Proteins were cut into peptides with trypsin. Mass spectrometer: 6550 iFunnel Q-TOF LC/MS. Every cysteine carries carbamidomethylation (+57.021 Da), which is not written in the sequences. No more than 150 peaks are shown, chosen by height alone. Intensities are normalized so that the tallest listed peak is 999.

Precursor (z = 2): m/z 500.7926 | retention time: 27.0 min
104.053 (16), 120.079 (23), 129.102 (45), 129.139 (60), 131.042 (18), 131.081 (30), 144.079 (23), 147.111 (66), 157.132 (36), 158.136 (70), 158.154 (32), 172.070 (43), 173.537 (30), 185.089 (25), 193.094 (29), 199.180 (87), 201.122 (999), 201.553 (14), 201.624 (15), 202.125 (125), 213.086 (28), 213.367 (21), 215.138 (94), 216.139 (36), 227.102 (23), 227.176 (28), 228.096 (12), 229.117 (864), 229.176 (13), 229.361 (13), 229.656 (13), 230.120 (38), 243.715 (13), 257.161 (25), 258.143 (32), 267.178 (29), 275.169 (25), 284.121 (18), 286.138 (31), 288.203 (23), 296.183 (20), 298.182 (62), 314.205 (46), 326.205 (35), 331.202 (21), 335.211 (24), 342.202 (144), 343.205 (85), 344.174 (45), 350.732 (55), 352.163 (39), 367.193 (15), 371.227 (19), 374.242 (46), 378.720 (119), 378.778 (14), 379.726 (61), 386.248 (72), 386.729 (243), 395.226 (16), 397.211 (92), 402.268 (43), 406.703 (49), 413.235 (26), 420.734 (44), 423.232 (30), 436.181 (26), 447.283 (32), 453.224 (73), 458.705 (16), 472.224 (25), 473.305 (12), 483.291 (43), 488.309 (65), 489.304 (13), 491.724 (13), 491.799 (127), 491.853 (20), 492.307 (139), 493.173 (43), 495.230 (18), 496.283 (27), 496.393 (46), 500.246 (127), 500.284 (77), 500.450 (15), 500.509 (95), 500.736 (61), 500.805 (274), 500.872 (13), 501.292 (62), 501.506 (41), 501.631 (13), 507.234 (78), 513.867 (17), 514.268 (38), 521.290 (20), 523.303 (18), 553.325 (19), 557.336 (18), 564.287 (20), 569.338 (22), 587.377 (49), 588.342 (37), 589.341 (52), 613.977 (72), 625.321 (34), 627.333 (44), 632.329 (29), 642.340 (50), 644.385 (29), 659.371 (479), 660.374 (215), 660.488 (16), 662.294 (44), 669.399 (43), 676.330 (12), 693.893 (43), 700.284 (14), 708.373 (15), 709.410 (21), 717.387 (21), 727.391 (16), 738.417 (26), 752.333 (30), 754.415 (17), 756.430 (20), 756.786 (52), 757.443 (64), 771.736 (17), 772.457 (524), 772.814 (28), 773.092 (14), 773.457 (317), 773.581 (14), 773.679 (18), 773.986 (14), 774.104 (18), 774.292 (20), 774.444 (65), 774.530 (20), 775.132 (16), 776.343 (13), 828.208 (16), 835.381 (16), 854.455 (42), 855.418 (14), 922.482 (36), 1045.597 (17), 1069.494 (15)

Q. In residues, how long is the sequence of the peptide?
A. The peptide is 9 residues long.

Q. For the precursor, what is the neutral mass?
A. 999.571 Da. Working: subtract the proton mass 1.00728 from the m/z, then multiply by 2.

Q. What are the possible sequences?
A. DILADVVQK
ID confidence: probable, 90%
Other contenders: none close

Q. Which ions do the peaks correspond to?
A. 147.111 -> y1 +K, 275.169 -> y2 +Q, 374.242 -> y3 +V, 473.305 -> y4 +V, 588.342 -> y5 +D, 659.371 -> y6 +A, 772.457 -> y7 +L, 386.729 -> y7^2+, 229.117 -> b2 +DI, 342.202 -> b3 +L, 413.235 -> b4 +A, 627.333 -> b6 +DV, 854.455 -> b8 +VQ, 129.102 -> y1-18, 257.161 -> y2-18, 258.143 -> y2-17, 642.340 -> y6-17, 395.226 -> b4-18, 201.122 -> a2, 314.205 -> a3, 199.180 -> IL-28 internal, 227.176 -> IL internal, 286.138 -> ADV internal, 202.125 -> a2 isotope, 660.374 -> y6 isotope, 773.457 -> y7 isotope

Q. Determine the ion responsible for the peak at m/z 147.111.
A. Assignment for m/z 147.111: y1, i.e. the last residue (K), charge 1+.

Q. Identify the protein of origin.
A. Aldehyde oxidase (AOX1, Q06278), residues 317 to 325.

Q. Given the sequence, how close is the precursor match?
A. Error +10.6 ppm vs. calculated m/z 500.7873.